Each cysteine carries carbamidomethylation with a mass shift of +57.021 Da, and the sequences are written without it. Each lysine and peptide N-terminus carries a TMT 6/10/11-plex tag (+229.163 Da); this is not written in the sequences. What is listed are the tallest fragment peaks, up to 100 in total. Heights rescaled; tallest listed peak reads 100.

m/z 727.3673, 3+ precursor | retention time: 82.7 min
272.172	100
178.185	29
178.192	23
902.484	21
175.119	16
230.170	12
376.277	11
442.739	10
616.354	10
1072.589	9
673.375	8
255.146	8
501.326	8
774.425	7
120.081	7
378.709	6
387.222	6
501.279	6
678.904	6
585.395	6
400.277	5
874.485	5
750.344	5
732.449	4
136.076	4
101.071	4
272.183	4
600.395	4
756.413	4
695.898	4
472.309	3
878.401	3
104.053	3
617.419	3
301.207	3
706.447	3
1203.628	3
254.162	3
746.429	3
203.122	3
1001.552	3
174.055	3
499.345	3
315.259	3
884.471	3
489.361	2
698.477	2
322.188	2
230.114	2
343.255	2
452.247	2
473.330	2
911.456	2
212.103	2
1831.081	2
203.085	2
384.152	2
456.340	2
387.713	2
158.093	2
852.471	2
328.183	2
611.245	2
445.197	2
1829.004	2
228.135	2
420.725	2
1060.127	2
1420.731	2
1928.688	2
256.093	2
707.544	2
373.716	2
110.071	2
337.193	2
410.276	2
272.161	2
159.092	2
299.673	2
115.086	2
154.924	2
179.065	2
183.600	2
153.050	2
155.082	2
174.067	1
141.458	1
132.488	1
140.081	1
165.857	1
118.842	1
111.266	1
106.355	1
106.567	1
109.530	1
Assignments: 175.119 y1; 272.172 y2; 750.344 y6; 878.401 y7; 343.255 b1; 400.277 b2; 501.326 b3; 616.354 b4; 673.375 b5; 774.425 b6; 902.484 b7; 1001.552 b8; 1072.589 b9; 1203.628 b10; 158.093 y1-NH3; 254.162 y2-H2O; 255.146 y2-NH3; 756.413 b6-H2O; 884.471 b7-H2O; 315.259 a1; 473.330 a3; 746.429 a6; 874.485 a7; 203.085 int. AM; 212.103 int. TQ-H2O; 228.135 int. QV; 230.114 int. TQ; 101.071 immonium Q; 104.053 immonium M; 120.081 immonium F; 230.170 cleaved tag
Match: IGTDGTQVAMVQFTDDPR
Reliability: 0.99
Molecular formula: C90[13C]4H151N24[15N]O32S
Calculated monoisotopic mass: 2179.0782 Da
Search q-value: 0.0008
From protein: Collagen alpha-1(XIV) chain (COL14A1, Q05707)
Protein's organism: Homo sapiens
Order taken from the database: F13-D16

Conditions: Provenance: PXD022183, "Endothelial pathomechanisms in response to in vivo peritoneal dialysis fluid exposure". Sample from Homo sapiens. Protease used: trypsin. Mass spectrometer Q Exactive, fragmentation HCD.